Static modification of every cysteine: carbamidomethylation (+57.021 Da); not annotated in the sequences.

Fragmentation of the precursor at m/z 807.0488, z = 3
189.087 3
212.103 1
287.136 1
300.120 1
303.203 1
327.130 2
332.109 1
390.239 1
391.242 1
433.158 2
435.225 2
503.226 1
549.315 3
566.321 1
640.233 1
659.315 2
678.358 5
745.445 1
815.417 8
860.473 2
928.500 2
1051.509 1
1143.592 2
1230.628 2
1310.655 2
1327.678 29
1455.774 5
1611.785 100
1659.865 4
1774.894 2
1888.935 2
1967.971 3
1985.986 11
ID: SDHDNAIDGLSEVIKM(ox)LSTDDK, 0.60
Measured neutral mass: 2418.125 Da
Annotated peaks: y3(2+) (189.087), b6 (640.233)

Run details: The analysed material came from Saccharomyces cerevisiae. The sample: material: affinity pull-down eluate. Protein cleavage by trypsin. The data come from Orbitrap Fusion Lumos. These are deconvoluted peaks, so an ion of higher charge, the precursor included, can appear at its 1+ m/z.